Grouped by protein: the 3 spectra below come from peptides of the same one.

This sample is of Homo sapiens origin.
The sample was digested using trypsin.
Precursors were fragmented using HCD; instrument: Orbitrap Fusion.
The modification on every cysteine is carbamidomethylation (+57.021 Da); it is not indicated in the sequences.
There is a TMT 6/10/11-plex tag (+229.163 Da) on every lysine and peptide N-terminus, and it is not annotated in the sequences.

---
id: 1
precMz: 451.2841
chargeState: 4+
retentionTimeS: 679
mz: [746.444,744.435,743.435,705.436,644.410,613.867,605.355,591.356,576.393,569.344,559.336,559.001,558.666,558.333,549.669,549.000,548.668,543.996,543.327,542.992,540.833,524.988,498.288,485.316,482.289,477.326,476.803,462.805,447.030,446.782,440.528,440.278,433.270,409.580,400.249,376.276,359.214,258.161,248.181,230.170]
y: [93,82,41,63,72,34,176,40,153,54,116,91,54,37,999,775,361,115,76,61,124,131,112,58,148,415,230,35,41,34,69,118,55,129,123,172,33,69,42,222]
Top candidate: ERPKQEVTK, 99%
Interpreted peaks: [(230.170, "cleaved tag"), (258.161, "b2(2+)"), (359.214, "b1"), (376.276, "y1"), (409.580, "b6(3+)"), (446.782, "parent-H2O(4+)"), (447.030, "parent-NH3(4+)"), (476.803, "b4-NH3(2+)"), (477.326, "y2"), (485.316, "b4(2+)"), (498.288, "b2-NH3"), (540.833, "b5-NH3(2+)"), (576.393, "y3"), (605.355, "b6-NH3(2+)"), (613.867, "b6(2+)"), (644.410, "y7(2+)"), (705.436, "y4")]

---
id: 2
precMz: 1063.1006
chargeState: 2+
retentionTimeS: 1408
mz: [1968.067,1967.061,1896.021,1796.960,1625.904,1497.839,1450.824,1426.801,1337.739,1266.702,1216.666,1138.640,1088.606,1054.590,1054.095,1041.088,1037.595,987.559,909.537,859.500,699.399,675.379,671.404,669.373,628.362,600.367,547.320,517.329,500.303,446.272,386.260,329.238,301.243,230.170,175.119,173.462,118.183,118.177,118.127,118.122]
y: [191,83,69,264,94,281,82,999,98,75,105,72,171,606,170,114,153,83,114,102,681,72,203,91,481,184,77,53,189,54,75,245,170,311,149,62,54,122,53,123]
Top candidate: VGNQAPLQTQALQTASLR, 99%
Interpreted peaks: [(175.119, "y1"), (230.170, "cleaved tag"), (301.243, "a1"), (329.238, "b1"), (386.260, "b2"), (446.272, "y4"), (500.303, "b3"), (547.320, "y5"), (600.367, "a4"), (628.362, "b4"), (671.404, "a5"), (675.379, "y6"), (699.399, "b5"), (859.500, "y8"), (909.537, "b7"), (987.559, "y9"), (1037.595, "b8"), (1054.095, "parent-H2O(2+)"), (1054.590, "parent-NH3(2+)"), (1088.606, "y10"), (1138.640, "b9"), (1216.666, "y11"), (1266.702, "b10"), (1337.739, "b11"), (1426.801, "y13"), (1450.824, "b12"), (1497.839, "y14"), (1625.904, "y15"), (1796.960, "y17")]

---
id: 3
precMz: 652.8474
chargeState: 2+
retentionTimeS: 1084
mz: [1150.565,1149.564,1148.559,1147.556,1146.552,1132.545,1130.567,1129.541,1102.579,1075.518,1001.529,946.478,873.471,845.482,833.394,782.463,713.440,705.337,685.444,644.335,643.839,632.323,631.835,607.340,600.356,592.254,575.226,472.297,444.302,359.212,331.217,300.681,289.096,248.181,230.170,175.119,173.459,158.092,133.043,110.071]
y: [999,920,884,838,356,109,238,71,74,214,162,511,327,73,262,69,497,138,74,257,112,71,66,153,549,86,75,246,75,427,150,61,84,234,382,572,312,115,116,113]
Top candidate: EIQLCQER, 99%
Interpreted peaks: [(133.043, "immonium C(cam)"), (158.092, "y1-NH3"), (175.119, "y1"), (230.170, "cleaved tag"), (289.096, "int. CQ"), (331.217, "a1"), (359.212, "b1"), (444.302, "a2"), (472.297, "b2"), (575.226, "y4-NH3"), (592.254, "y4"), (600.356, "b3"), (643.839, "parent-H2O(2+)"), (644.335, "parent-NH3(2+)"), (685.444, "a4"), (705.337, "y5"), (713.440, "b4"), (833.394, "y6"), (873.471, "b5"), (946.478, "y7"), (1001.529, "b6"), (1102.579, "a7"), (1130.567, "b7")]

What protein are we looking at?
Actin-like protein 7A (ACTL7A, Q9Y615).

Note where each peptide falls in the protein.
VGNQAPLQTQALQTASLR (17-34), ERPKQEVTK (62-70), EIQLCQER (308-315).

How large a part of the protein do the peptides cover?
Residue count: 35 covered of 435 total (8%).